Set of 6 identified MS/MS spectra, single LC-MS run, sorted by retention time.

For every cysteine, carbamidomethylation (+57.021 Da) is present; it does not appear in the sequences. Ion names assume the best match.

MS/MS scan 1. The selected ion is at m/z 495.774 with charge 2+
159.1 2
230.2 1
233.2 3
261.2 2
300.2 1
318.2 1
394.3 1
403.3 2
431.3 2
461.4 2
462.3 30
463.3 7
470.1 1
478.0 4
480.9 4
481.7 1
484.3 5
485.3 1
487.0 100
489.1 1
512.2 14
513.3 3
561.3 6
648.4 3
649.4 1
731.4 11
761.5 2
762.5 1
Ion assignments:
462.3 → y4
648.4 → y5
761.5 → y6
512.2 → b4-NH3
487.0 → parent-H2O++
463.3 → y4 isotope
513.3 → b4-NH3 isotope
649.4 → y5 isotope
762.5 → y6 isotope
Proposed sequence: QTLWPAFK
Conf.: confident
Runners-up: none close
Bonds covered: 3 of 7

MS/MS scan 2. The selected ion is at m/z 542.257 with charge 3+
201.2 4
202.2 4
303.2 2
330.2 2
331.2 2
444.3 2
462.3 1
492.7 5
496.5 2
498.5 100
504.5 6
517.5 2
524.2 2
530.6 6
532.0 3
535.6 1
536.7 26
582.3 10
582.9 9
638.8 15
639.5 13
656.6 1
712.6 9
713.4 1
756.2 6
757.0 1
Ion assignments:
532.0 → y8++
582.3 → y9++
638.8 → y10++
712.6 → y11++
756.2 → y12++
504.5 → y12+++
498.5 → y12-H2O+++
444.3 → b5-H2O
536.7 → parent-H2O+++
Proposed sequence: GGSFLTAWMFHNEK
Conf.: probable
Runners-up: none close
Bonds covered: 5 of 13

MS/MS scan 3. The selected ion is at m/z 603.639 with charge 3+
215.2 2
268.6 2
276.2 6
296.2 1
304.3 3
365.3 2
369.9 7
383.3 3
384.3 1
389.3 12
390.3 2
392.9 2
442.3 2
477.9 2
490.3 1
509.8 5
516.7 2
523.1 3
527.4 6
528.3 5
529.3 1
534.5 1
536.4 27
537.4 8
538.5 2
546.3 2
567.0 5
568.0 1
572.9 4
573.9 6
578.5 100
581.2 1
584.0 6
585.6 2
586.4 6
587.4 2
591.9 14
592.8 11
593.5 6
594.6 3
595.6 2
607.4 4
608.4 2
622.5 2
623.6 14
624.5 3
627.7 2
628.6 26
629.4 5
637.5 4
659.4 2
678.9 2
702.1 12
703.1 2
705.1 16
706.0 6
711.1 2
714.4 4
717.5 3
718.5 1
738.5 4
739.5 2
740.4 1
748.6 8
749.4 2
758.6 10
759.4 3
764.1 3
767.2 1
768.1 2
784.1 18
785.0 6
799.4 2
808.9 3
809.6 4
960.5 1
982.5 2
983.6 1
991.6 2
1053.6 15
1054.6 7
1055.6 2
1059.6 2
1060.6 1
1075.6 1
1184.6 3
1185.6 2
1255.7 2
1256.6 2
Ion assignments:
276.2 → y2
389.3 → y3
607.4 → y5
738.5 → y6
567.0 → y10++
623.6 → y11++
705.1 → y12++
748.6 → y13++
784.1 → y14++
637.5 → b12++
982.5 → b9-H2O
1053.6 → b10-H2O
628.6 → b12-H2O++
702.1 → b13-H2O++
758.6 → b14-H2O++
536.4 → y4 or b10++
390.3 → y3 isotope
739.5 → y6 isotope
983.6 → b9-H2O isotope
1054.6 → b10-H2O isotope
Proposed sequence: EIASYIHEGAMAFLTR
Conf.: confident
Runners-up: none close
Bonds covered: 10 of 15

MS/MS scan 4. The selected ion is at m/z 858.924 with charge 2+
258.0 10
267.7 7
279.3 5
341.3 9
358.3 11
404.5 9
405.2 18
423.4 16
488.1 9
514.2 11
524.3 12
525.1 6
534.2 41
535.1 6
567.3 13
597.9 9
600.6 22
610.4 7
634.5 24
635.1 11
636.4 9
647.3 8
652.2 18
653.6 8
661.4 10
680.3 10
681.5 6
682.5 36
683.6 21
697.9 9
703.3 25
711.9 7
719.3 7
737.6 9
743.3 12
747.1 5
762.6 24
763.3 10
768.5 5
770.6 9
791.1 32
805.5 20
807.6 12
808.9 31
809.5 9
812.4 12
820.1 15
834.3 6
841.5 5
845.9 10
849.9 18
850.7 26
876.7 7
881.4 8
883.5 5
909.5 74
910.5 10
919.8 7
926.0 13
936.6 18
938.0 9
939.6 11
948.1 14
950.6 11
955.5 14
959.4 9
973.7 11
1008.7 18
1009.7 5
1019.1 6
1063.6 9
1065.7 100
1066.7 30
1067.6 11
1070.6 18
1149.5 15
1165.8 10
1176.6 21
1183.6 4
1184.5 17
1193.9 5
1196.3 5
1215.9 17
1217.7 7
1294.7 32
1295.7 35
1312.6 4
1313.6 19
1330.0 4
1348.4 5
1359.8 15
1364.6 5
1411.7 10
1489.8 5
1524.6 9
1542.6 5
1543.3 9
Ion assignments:
534.2 → y4
647.3 → y5
762.6 → y6
909.5 → y7
1008.7 → y8
1065.7 → y9
1193.9 → y10
1294.7 → y11
711.9 → y12++
423.4 → b3
524.3 → b4
652.2 → b5
955.5 → b8
1070.6 → b9
1183.6 → b10
1312.6 → b11
1411.7 → b12
1542.6 → b13
1176.6 → y10-NH3
634.5 → b5-H2O
1165.8 → b10-H2O
1295.7 → b11-NH3
405.2 → y3 or b3-H2O
849.9 → parent-H2O++
535.1 → y4 isotope
910.5 → y7 isotope
1009.7 → y8 isotope
1066.7 → y9 isotope
Proposed sequence: FFQTQGVFDIEVMR
Conf.: confident
Runners-up: none close
Bonds covered: 12 of 13

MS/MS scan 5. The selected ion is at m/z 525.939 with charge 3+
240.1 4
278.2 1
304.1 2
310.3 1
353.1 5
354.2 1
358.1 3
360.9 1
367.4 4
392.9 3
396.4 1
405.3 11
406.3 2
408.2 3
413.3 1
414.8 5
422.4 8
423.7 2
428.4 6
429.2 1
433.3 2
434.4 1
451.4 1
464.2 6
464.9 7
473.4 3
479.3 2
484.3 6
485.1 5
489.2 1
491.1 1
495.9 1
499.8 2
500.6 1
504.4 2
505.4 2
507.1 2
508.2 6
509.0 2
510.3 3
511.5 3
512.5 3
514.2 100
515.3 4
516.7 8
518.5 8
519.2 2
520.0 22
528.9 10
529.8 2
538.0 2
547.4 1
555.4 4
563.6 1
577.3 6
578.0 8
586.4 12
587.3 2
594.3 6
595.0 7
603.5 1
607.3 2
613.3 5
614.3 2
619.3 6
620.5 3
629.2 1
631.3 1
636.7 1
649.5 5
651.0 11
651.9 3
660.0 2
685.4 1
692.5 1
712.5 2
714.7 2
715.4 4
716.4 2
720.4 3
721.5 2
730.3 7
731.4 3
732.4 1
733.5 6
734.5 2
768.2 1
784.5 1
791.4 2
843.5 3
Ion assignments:
405.3 → y3
518.5 → y4
619.3 → y5
733.5 → y6
367.4 → y6++
473.4 → y8++
730.3 → b6
843.5 → b7
586.4 → b10++
528.9 → y9-H2O++
651.0 → y11-H2O++
484.3 → b4-H2O
520.0 → parent-H2O+++
406.3 → y3 isotope
620.5 → y5 isotope
731.4 → b6 isotope
734.5 → y6 isotope
Proposed sequence: EQLMEVLNTLTER
Conf.: confident
Runners-up: none close
Bonds covered: 6 of 12; Organism: Eubacterium limosum

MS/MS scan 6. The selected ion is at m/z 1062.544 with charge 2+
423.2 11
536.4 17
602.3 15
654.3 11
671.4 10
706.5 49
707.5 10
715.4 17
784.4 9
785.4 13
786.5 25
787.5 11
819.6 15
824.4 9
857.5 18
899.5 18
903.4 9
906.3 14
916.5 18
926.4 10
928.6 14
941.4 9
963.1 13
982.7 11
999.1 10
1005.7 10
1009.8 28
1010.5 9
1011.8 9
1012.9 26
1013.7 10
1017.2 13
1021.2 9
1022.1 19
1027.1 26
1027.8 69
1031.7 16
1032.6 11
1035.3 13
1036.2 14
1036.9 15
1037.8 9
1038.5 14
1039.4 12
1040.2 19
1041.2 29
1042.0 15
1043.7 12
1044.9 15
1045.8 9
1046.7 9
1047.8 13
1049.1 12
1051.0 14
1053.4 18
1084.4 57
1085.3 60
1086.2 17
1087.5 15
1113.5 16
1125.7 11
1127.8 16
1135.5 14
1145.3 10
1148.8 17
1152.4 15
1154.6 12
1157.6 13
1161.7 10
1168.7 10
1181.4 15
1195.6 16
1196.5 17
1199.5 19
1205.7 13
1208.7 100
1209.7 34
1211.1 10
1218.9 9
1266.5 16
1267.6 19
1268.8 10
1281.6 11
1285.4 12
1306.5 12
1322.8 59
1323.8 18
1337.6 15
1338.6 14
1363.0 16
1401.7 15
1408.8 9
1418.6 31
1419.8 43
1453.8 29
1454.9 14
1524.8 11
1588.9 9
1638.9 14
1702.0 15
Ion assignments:
423.2 → y3
536.4 → y4
706.5 → y6
819.6 → y7
982.7 → y8
1208.7 → y10
1322.8 → y11
1453.8 → y12
1524.8 → y13
1638.9 → y14
671.4 → b7
916.5 → b9
1418.6 → b13
1588.9 → b15
1702.0 → b16
654.3 → b7-NH3
784.4 → b8-H2O
785.4 → b8-NH3
899.5 → b9-NH3
1401.7 → b13-NH3
707.5 → y6 isotope
1209.7 → y10 isotope
1323.8 → y11 isotope
1454.9 → y12 isotope
Proposed sequence: TAEALNAMNPEYIGLLTFR
Conf.: confident
Runners-up: none close
Bonds covered: 10 of 18

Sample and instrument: Sample: Eubacterium limosum. Sample details: strain: ATCC 8486; material: cells; medium: defined medium with 50 mM proline betaine; treatment: growth substrate proline betaine. Proteins were subjected to digestion with trypsin. Note that the instrument was Orbitrap Fusion. Expect fragment mass errors of up to 0.5 m/z.